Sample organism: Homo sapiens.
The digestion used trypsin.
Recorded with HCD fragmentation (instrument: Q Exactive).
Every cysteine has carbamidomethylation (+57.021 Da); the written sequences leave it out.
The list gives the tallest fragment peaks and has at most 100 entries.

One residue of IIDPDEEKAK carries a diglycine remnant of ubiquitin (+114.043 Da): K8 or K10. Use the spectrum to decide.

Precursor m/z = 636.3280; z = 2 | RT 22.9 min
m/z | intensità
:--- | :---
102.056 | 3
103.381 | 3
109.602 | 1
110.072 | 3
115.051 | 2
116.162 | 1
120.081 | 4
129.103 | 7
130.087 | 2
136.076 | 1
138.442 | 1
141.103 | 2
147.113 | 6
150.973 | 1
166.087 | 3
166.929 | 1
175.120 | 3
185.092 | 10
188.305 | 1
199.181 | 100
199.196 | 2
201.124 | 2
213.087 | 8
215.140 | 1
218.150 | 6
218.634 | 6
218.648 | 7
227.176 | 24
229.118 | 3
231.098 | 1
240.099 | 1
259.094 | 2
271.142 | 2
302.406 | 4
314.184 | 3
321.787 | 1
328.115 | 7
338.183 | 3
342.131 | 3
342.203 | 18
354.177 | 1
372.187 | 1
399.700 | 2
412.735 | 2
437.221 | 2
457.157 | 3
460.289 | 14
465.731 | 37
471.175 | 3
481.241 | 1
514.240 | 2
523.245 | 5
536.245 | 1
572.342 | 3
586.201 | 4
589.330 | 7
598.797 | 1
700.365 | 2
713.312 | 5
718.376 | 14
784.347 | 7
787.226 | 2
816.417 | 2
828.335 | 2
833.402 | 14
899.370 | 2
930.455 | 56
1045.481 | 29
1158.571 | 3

The site that agrees with y1 at 147.113 and y2 at 218.150 is K8 and not K10. Result: site K8, IIDPDEEK[+114.0429]AK.

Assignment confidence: very strong, 99%
Explained peaks: a2 (199.18), y7 (930.46), y7++ (465.73), y8 (1045.48), b2 (227.18), b3 (342.20), y5 (718.38), y6 (833.40), y3 (460.29), int DP-CO (185.09), int DP (213.09), y4 (589.33), y1-H2O (129.10), int PDEEK[+114.0429]A (784.35), int DPD (328.12), y1 (147.11), y2 (218.15), int PDEEK[+114.0429] (713.31), y8++ (523.25), int ID (229.12), int DPDE (457.16), int PDEE (471.18), imm(E) (102.06), int K[+114.0429]A (314.18), y9 (1158.57), int PDE (342.13), y8-H2O++ (514.24), y1-NH3 (130.09), int EE (259.09), y5-H2O (700.37), y2-NH3 (201.12), int EK[+114.0429]-H2O (354.18), int EE-CO (231.10), int EK[+114.0429] (372.19)